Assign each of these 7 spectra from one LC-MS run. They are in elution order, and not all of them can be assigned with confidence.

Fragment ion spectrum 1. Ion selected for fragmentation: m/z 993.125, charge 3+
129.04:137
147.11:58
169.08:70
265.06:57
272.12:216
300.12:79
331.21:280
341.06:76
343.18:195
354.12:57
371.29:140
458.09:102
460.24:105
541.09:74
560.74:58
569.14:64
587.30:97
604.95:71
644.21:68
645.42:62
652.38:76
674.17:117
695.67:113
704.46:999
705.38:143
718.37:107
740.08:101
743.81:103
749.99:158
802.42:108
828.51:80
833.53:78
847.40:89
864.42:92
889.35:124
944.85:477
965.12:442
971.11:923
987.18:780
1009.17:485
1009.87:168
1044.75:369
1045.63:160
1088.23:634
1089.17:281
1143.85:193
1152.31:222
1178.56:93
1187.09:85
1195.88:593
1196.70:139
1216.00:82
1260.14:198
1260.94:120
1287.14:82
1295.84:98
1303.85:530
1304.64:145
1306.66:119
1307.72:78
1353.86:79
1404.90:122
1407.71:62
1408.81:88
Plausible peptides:
* APCVSESQSAGAGPANAATQGKEGPYSEPSK at M+1, 65%
* APCVSESQ(deam)SAGAGPANAATQGKEGPYSEPSK, 15%
* something else, 20%
Fragment assignments (best match):
129.04:137 "y1-H2O"
147.11:58 "y1"
169.08:70 "b2"
265.06:57 "unassigned"
272.12:216 "b3"
300.12:79 "unassigned"
331.21:280 "y3"
341.06:76 "unassigned"
343.18:195 "a4"
354.12:57 "unassigned"
371.29:140 "b4"
458.09:102 "b5"
460.24:105 "y4"
541.09:74 "unassigned"
560.74:58 "unassigned"
569.14:64 "b6-H2O"
587.30:97 "b6"
604.95:71 "unassigned"
644.21:68 "unassigned"
645.42:62 "unassigned"
652.38:76 "unassigned"
674.17:117 "b7"
695.67:113 "unassigned"
704.46:999 "y13²⁺"
705.38:143 "unassigned"
718.37:107 "unassigned"
740.08:101 "y14²⁺"
743.81:103 "unassigned"
749.99:158 "b17²⁺"
802.42:108 "b8"
828.51:80 "unassigned"
833.53:78 "unassigned"
847.40:89 "y8-NH3"
864.42:92 "y8"
889.35:124 "b9"
944.85:477 "y19²⁺"
965.12:442 "unassigned"
971.11:923 "unassigned"
987.18:780 "precursor-H2O³⁺"
1009.17:485 "y21²⁺"
1009.87:168 "unassigned"
1044.75:369 "y22²⁺"
1045.63:160 "unassigned"
1088.23:634 "y23²⁺"
1089.17:281 "unassigned"
1143.85:193 "unassigned"
1152.31:222 "y24²⁺"
1178.56:93 "y11"
1187.09:85 "unassigned"
1195.88:593 "y25²⁺"
1196.70:139 "unassigned"
1216.00:82 "b26²⁺"
1260.14:198 "y26²⁺"
1260.94:120 "unassigned"
1287.14:82 "unassigned"
1295.84:98 "unassigned"
1303.85:530 "y27²⁺"
1304.64:145 "unassigned"
1306.66:119 "y12"
1307.72:78 "y12 iso1"
1353.86:79 "unassigned"
1404.90:122 "y29²⁺"
1407.71:62 "y13"
1408.81:88 "unassigned"

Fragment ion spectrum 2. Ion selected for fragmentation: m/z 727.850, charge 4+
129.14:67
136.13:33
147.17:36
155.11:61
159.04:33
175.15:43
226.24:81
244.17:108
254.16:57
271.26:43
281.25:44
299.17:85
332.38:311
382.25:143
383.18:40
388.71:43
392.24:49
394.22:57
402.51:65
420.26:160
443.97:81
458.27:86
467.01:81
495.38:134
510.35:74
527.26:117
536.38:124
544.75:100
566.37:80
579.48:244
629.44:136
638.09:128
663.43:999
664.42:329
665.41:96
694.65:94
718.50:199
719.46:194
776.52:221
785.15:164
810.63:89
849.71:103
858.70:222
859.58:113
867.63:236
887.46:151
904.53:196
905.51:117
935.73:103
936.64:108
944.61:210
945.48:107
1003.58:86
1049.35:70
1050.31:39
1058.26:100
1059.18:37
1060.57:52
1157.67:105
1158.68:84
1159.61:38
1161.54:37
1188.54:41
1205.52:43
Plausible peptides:
* QHEHGTNQSSVC(diox)LPSNPGVQLPAGGHPK, 85%
* something else, 15%
Chemical formula: C121H190N40O42S
Monoisotopic mass: 2907.3682 Da
Organism: Mus musculus
Stretches of unproven order: Q1-Q8, S10-V11, L13-N16, G24-H26
Fragment assignments:
129.14:67 "y1-H2O"
136.13:33 "unassigned"
147.17:36 "y1"
155.11:61 "unassigned"
159.04:33 "unassigned"
175.15:43 "unassigned"
226.24:81 "y2-H2O"
244.17:108 "y2"
254.16:57 "unassigned"
271.26:43 "unassigned"
281.25:44 "unassigned"
299.17:85 "unassigned"
332.38:311 "y7²⁺"
382.25:143 "unassigned"
383.18:40 "unassigned"
388.71:43 "y8²⁺"
392.24:49 "unassigned"
394.22:57 "unassigned"
402.51:65 "unassigned"
420.26:160 "y4-H2O"
443.97:81 "unassigned"
458.27:86 "unassigned"
467.01:81 "b8²⁺"
495.38:134 "y5"
510.35:74 "b9²⁺"
527.26:117 "unassigned"
536.38:124 "unassigned"
544.75:100 "unassigned"
566.37:80 "y6"
579.48:244 "y12²⁺"
629.44:136 "unassigned"
638.09:128 "unassigned"
663.43:999 "y7"
664.42:329 "y7 iso1"
665.41:96 "unassigned"
694.65:94 "unassigned"
718.50:199 "unassigned"
719.46:194 "unassigned"
776.52:221 "y8"
785.15:164 "y16²⁺"
810.63:89 "b15-H2O²⁺"
849.71:103 "unassigned"
858.70:222 "unassigned"
859.58:113 "unassigned"
867.63:236 "b16-H2O²⁺"
887.46:151 "y9-NH3"
904.53:196 "y9"
905.51:117 "y9 iso1"
935.73:103 "unassigned"
936.64:108 "y19-H2O²⁺"
944.61:210 "b18-H2O²⁺"
945.48:107 "unassigned"
1003.58:86 "y10"
1049.35:70 "unassigned"
1050.31:39 "unassigned"
1058.26:100 "b20-H2O²⁺"
1059.18:37 "unassigned"
1060.57:52 "y11"
1157.67:105 "y12"
1158.68:84 "y12 iso1"
1159.61:38 "unassigned"
1161.54:37 "unassigned"
1188.54:41 "b11-NH3"
1205.52:43 "b11"

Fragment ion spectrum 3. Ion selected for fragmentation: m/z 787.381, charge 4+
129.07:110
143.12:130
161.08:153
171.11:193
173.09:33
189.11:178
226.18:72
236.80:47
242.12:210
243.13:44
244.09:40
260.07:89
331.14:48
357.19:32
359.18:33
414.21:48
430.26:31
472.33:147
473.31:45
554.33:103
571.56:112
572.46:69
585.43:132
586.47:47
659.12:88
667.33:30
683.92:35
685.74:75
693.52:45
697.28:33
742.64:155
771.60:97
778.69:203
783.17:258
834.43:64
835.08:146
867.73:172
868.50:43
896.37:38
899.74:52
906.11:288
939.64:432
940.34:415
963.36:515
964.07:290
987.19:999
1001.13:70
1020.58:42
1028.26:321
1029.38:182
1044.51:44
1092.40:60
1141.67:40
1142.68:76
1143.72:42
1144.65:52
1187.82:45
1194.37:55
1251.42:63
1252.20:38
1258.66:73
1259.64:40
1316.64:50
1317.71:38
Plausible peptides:
* STAATDVNGFKPSGSENPKNN(deam)GNSADLPLSR, 75%
* STAATDVNGFKPSGSENPKN(deam)NGNSADLPLSR, 15%
Organism: Mus musculus
Fragment assignments (best match):
129.07:110 "unassigned"
143.12:130 "unassigned"
161.08:153 "a2"
171.11:193 "b2-H2O"
173.09:33 "unassigned"
189.11:178 "b2"
226.18:72 "unassigned"
236.80:47 "y4²⁺"
242.12:210 "b3-H2O"
243.13:44 "unassigned"
244.09:40 "unassigned"
260.07:89 "b3"
331.14:48 "b4"
357.19:32 "y3-H2O"
359.18:33 "unassigned"
414.21:48 "b5-H2O"
430.26:31 "unassigned"
472.33:147 "y4"
473.31:45 "y4 iso1"
554.33:103 "unassigned"
571.56:112 "unassigned"
572.46:69 "unassigned"
585.43:132 "y5"
586.47:47 "y5 iso1"
659.12:88 "unassigned"
667.33:30 "b14²⁺"
683.92:35 "unassigned"
685.74:75 "unassigned"
693.52:45 "unassigned"
697.28:33 "unassigned"
742.64:155 "y14²⁺"
771.60:97 "y7"
778.69:203 "unassigned"
783.17:258 "precursor-H2O⁴⁺"
834.43:64 "unassigned"
835.08:146 "unassigned"
867.73:172 "y25³⁺"
868.50:43 "unassigned"
896.37:38 "unassigned"
899.74:52 "unassigned"
906.11:288 "y26³⁺"
939.64:432 "y27³⁺"
940.34:415 "unassigned"
963.36:515 "y28³⁺"
964.07:290 "unassigned"
987.19:999 "y29³⁺"
1001.13:70 "unassigned"
1020.58:42 "unassigned"
1028.26:321 "y20²⁺"
1029.38:182 "unassigned"
1044.51:44 "unassigned"
1092.40:60 "unassigned"
1141.67:40 "unassigned"
1142.68:76 "unassigned"
1143.72:42 "unassigned"
1144.65:52 "y11"
1187.82:45 "unassigned"
1194.37:55 "y23²⁺"
1251.42:63 "y24²⁺"
1252.20:38 "unassigned"
1258.66:73 "unassigned"
1259.64:40 "unassigned"
1316.64:50 "b14-NH3"
1317.71:38 "b14-NH3 iso1"

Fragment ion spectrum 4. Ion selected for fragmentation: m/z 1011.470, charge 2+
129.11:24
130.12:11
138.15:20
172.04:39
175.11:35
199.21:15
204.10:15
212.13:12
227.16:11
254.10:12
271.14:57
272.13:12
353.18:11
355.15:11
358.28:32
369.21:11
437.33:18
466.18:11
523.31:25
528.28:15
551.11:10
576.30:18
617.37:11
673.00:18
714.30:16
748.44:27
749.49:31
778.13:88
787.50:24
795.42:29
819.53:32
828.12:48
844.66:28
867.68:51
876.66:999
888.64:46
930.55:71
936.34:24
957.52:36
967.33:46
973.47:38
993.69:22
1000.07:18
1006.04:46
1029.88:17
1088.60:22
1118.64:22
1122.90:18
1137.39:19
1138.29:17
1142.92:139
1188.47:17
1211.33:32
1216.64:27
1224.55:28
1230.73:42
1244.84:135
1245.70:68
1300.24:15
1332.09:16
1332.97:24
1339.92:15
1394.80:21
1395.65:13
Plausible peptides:
* NGVPPYGLGEQN(deam)GTNGYQR, 80%
* NGVPPYGLGEQ(deam)NGTNGYQR, 10%
* NGVPPYGLGEQNGTN(deam)GYQR, 10%
Organism: Mus musculus
Fragment assignments (best match):
129.11:24 "unassigned"
130.12:11 "unassigned"
138.15:20 "unassigned"
172.04:39 "b2"
175.11:35 "y1"
199.21:15 "unassigned"
204.10:15 "unassigned"
212.13:12 "unassigned"
227.16:11 "unassigned"
254.10:12 "unassigned"
271.14:57 "b3"
272.13:12 "unassigned"
353.18:11 "unassigned"
355.15:11 "unassigned"
358.28:32 "unassigned"
369.21:11 "unassigned"
437.33:18 "unassigned"
466.18:11 "unassigned"
523.31:25 "y4"
528.28:15 "unassigned"
551.11:10 "unassigned"
576.30:18 "unassigned"
617.37:11 "unassigned"
673.00:18 "unassigned"
714.30:16 "unassigned"
748.44:27 "unassigned"
749.49:31 "unassigned"
778.13:88 "unassigned"
787.50:24 "unassigned"
795.42:29 "y7"
819.53:32 "unassigned"
828.12:48 "y15²⁺"
844.66:28 "unassigned"
867.68:51 "unassigned"
876.66:999 "y16²⁺"
888.64:46 "unassigned"
930.55:71 "unassigned"
936.34:24 "unassigned"
957.52:36 "unassigned"
967.33:46 "unassigned"
973.47:38 "unassigned"
993.69:22 "unassigned"
1000.07:18 "unassigned"
1006.04:46 "unassigned"
1029.88:17 "unassigned"
1088.60:22 "unassigned"
1118.64:22 "unassigned"
1122.90:18 "unassigned"
1137.39:19 "unassigned"
1138.29:17 "unassigned"
1142.92:139 "unassigned"
1188.47:17 "unassigned"
1211.33:32 "unassigned"
1216.64:27 "unassigned"
1224.55:28 "y11"
1230.73:42 "unassigned"
1244.84:135 "unassigned"
1245.70:68 "unassigned"
1300.24:15 "unassigned"
1332.09:16 "unassigned"
1332.97:24 "unassigned"
1339.92:15 "unassigned"
1394.80:21 "unassigned"
1395.65:13 "unassigned"

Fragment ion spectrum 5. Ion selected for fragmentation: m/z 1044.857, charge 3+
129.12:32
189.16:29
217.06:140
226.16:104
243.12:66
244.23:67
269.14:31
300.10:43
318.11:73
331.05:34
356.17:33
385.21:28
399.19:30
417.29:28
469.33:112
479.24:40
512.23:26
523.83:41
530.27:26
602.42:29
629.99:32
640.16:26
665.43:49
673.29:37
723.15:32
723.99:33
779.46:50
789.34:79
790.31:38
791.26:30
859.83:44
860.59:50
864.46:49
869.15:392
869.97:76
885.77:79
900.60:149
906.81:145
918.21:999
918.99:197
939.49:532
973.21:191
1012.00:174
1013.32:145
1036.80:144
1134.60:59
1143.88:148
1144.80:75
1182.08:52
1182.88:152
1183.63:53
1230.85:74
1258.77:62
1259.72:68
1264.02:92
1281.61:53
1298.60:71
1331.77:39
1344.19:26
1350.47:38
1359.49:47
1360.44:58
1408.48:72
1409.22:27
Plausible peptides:
* SETPGNSSSPQLLPPKSS(ph)PDPAVNPVPKPK, 70%
* SETPGNSSSPQLLPPKS(ph)SPDPAVNPVPKPK, 15%
Organism: Mus musculus
Fragment assignments (best match):
129.12:32 "y1-H2O"
189.16:29 "a2"
217.06:140 "b2"
226.16:104 "y2-H2O"
243.12:66 "unassigned"
244.23:67 "y2"
269.14:31 "unassigned"
300.10:43 "b3-H2O"
318.11:73 "b3"
331.05:34 "unassigned"
356.17:33 "unassigned"
385.21:28 "unassigned"
399.19:30 "unassigned"
417.29:28 "unassigned"
469.33:112 "y4"
479.24:40 "unassigned"
512.23:26 "unassigned"
523.83:41 "y10²⁺"
530.27:26 "unassigned"
602.42:29 "unassigned"
629.99:32 "y12²⁺"
640.16:26 "unassigned"
665.43:49 "y6"
673.29:37 "b7"
723.15:32 "unassigned"
723.99:33 "unassigned"
779.46:50 "y7"
789.34:79 "unassigned"
790.31:38 "unassigned"
791.26:30 "unassigned"
859.83:44 "unassigned"
860.59:50 "unassigned"
864.46:49 "unassigned"
869.15:392 "y17-H3PO4²⁺ or y16²⁺"
869.97:76 "unassigned"
885.77:79 "unassigned"
900.60:149 "unassigned"
906.81:145 "y26³⁺ or y27-H3PO4³⁺"
918.21:999 "y17²⁺"
918.99:197 "unassigned"
939.49:532 "y27³⁺"
973.21:191 "y28³⁺"
1012.00:174 "unassigned"
1013.32:145 "unassigned"
1036.80:144 "unassigned"
1134.60:59 "unassigned"
1143.88:148 "y21²⁺"
1144.80:75 "unassigned"
1182.08:52 "unassigned"
1182.88:152 "unassigned"
1183.63:53 "unassigned"
1230.85:74 "y23²⁺"
1258.77:62 "y12"
1259.72:68 "unassigned"
1264.02:92 "unassigned"
1281.61:53 "b13-NH3"
1298.60:71 "b13"
1331.77:39 "unassigned"
1344.19:26 "unassigned"
1350.47:38 "unassigned"
1359.49:47 "unassigned"
1360.44:58 "unassigned"
1408.48:72 "unassigned"
1409.22:27 "unassigned"

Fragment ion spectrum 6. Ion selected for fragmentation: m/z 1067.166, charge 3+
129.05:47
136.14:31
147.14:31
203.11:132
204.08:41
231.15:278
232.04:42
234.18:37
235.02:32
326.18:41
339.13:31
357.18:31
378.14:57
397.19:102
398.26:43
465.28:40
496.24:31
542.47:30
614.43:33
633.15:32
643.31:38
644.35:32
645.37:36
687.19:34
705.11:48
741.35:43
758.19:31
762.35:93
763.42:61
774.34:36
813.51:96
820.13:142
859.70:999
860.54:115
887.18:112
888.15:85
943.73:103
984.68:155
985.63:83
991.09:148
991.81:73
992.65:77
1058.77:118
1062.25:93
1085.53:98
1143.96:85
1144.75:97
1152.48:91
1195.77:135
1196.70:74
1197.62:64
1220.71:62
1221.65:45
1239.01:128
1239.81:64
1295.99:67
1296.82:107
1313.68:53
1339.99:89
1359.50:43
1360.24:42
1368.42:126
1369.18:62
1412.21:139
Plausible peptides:
* TEFSGSNSSSETVLSSSAQDITAVN(deam)SSSYKK, 30%
* TEFSGSNSSSETVLSSSAQ(deam)DITAVNSSSYKK, 25%
* something else, 45%
Fragment assignments (best match):
129.05:47 "unassigned"
136.14:31 "Y immonium"
147.14:31 "y1"
203.11:132 "a2"
204.08:41 "unassigned"
231.15:278 "b2"
232.04:42 "unassigned"
234.18:37 "unassigned"
235.02:32 "unassigned"
326.18:41 "unassigned"
339.13:31 "unassigned"
357.18:31 "unassigned"
378.14:57 "b3"
397.19:102 "unassigned"
398.26:43 "unassigned"
465.28:40 "b4"
496.24:31 "unassigned"
542.47:30 "unassigned"
614.43:33 "unassigned"
633.15:32 "unassigned"
643.31:38 "unassigned"
644.35:32 "unassigned"
645.37:36 "unassigned"
687.19:34 "unassigned"
705.11:48 "unassigned"
741.35:43 "unassigned"
758.19:31 "unassigned"
762.35:93 "unassigned"
763.42:61 "unassigned"
774.34:36 "unassigned"
813.51:96 "unassigned"
820.13:142 "unassigned"
859.70:999 "unassigned"
860.54:115 "unassigned"
887.18:112 "unassigned"
888.15:85 "unassigned"
943.73:103 "unassigned"
984.68:155 "unassigned"
985.63:83 "unassigned"
991.09:148 "unassigned"
991.81:73 "unassigned"
992.65:77 "b20-H2O²⁺"
1058.77:118 "unassigned"
1062.25:93 "unassigned"
1085.53:98 "y10 or a11"
1143.96:85 "b23²⁺ or y22-NH3²⁺"
1144.75:97 "unassigned"
1152.48:91 "y22²⁺"
1195.77:135 "y23²⁺"
1196.70:74 "unassigned"
1197.62:64 "unassigned"
1220.71:62 "unassigned"
1221.65:45 "unassigned"
1239.01:128 "y24²⁺"
1239.81:64 "unassigned"
1295.99:67 "unassigned"
1296.82:107 "unassigned"
1313.68:53 "unassigned"
1339.99:89 "y26²⁺"
1359.50:43 "unassigned"
1360.24:42 "unassigned"
1368.42:126 "y27²⁺"
1369.18:62 "unassigned"
1412.21:139 "unassigned"

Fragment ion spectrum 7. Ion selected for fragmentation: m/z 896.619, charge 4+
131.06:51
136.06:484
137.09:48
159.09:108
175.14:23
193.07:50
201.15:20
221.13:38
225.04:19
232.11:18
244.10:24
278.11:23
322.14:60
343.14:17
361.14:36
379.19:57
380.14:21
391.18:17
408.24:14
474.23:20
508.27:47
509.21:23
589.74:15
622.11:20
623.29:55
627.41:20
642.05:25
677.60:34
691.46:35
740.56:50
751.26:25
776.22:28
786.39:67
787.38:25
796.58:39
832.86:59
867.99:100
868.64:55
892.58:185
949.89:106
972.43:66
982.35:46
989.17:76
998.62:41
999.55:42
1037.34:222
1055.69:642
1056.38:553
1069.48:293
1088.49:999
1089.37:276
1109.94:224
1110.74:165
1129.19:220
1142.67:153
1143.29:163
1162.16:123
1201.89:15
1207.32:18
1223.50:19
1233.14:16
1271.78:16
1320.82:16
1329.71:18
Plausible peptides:
* TGYGGGFNERENVEYIEREES(ph)DGEYDEFGR, 65%
* TGYGGGFNERENVEY(ph)IEREESDGEYDEFGR, 30%
Organism: Mus musculus
Fragment assignments (best match):
131.06:51 "a2"
136.06:484 "Y immonium"
137.09:48 "unassigned"
159.09:108 "b2"
175.14:23 "y1"
193.07:50 "unassigned"
201.15:20 "unassigned"
221.13:38 "unassigned"
225.04:19 "unassigned"
232.11:18 "y2"
244.10:24 "unassigned"
278.11:23 "unassigned"
322.14:60 "b3"
343.14:17 "unassigned"
361.14:36 "unassigned"
379.19:57 "unassigned"
380.14:21 "unassigned"
391.18:17 "unassigned"
408.24:14 "unassigned"
474.23:20 "unassigned"
508.27:47 "y4"
509.21:23 "unassigned"
589.74:15 "unassigned"
622.11:20 "unassigned"
623.29:55 "y5"
627.41:20 "unassigned"
642.05:25 "unassigned"
677.60:34 "unassigned"
691.46:35 "unassigned"
740.56:50 "unassigned"
751.26:25 "unassigned"
776.22:28 "unassigned"
786.39:67 "y6"
787.38:25 "y6 iso1"
796.58:39 "unassigned"
832.86:59 "unassigned"
867.99:100 "unassigned"
868.64:55 "unassigned"
892.58:185 "precursor-H2O⁴⁺"
949.89:106 "b17-NH3²⁺ or b17-H2O²⁺"
972.43:66 "y8"
982.35:46 "unassigned"
989.17:76 "unassigned"
998.62:41 "unassigned"
999.55:42 "unassigned"
1037.34:222 "y16²⁺"
1055.69:642 "y27-H3PO4³⁺"
1056.38:553 "unassigned"
1069.48:293 "unassigned"
1088.49:999 "y27³⁺"
1089.37:276 "unassigned"
1109.94:224 "y28-H3PO4³⁺"
1110.74:165 "unassigned"
1129.19:220 "y29-H3PO4³⁺"
1142.67:153 "y18-H2O²⁺ or y28³⁺"
1143.29:163 "unassigned"
1162.16:123 "unassigned"
1201.89:15 "unassigned"
1207.32:18 "unassigned"
1223.50:19 "unassigned"
1233.14:16 "unassigned"
1271.78:16 "unassigned"
1320.82:16 "unassigned"
1329.71:18 "unassigned"

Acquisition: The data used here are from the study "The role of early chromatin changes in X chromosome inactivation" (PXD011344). This sample is of Mus musculus origin. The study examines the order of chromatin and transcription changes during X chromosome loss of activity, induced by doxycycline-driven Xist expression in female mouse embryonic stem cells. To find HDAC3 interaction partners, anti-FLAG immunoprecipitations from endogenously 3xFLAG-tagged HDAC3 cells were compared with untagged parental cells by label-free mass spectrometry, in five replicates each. Recorded for this sample: strain: TX1072 female embryonic stem cell line or derived clone; material: embryonic stem cell nuclear extract; extract: anti-FLAG immunoprecipitation, on-bead digest. Protease for the digest: trypsin. The instrument in this experiment was Orbitrap Fusion; ions were fragmented by HCD. Fragment masses are of low resolution, good to about 0.5 m/z.